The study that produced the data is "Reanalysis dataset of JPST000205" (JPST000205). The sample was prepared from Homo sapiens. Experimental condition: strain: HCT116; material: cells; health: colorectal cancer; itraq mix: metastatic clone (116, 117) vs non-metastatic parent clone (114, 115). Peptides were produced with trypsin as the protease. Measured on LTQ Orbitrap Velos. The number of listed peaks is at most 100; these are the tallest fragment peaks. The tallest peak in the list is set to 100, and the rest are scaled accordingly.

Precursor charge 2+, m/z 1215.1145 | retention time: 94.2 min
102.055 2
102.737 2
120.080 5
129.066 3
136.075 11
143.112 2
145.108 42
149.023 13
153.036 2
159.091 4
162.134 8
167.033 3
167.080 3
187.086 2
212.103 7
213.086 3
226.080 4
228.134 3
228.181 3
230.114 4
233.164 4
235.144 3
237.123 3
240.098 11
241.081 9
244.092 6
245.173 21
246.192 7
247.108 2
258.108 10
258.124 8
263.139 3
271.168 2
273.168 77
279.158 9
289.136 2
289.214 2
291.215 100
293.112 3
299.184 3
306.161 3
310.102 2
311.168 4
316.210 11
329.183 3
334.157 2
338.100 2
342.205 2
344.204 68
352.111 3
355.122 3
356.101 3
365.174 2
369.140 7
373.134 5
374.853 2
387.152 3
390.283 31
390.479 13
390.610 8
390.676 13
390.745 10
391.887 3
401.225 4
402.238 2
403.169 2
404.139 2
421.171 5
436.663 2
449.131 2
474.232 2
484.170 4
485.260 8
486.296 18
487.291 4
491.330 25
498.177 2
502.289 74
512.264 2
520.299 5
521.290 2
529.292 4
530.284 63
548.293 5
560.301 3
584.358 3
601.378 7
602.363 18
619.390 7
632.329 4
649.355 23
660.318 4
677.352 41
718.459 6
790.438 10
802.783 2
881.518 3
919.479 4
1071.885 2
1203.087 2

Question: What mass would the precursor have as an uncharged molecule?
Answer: The calculation (m/z − 1.00728) × 2 returns 2428.214 Da.

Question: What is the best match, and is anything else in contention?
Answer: [iTRAQ4plex]-QAWFIENEEQEYVQTVK[iTRAQ4plex]
Match confidence: 0.99

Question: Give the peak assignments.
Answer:
E immonium 102.055
F immonium 120.080
Y immonium 136.075
tag ion 145.108
W immonium 159.091
internal QT-H2O 212.103
internal EN-H2O 226.080
internal VQ 228.134
internal QT 230.114
internal YV-CO 235.144
internal EQ-H2O 240.098
internal EN 244.092
a1 245.173
internal EQ 258.108
internal AW 258.124
internal YV 263.139
b1 273.168
y1 291.215
internal EY 293.112
internal WF-CO 306.161
internal VQT-H2O 311.168
a2 316.210
internal VQT 329.183
internal WF 334.157
b2 344.204
internal ENE-H2O 355.122
internal EEQ-H2O 369.140
internal ENE 373.134
internal EEQ 387.152
y2 390.283
internal QEY 421.171
y3 491.330
a3 502.289
b3 530.284
y4-H2O 601.378
y4-NH3 602.363
y4 619.390
a4 649.355
b4 677.352
y5 718.459
b5 790.438
y6 881.518
b6 919.479

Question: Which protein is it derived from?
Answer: Annexin A1 (ANXA1, P04083), residues 10 to 26.

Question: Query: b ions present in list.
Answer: b1, b2, b3, b4, b5 and b6.

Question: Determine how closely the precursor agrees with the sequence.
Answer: The calculated m/z comes out at 1215.1150, for an error of -0.4 ppm.

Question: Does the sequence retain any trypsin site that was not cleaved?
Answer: There are none.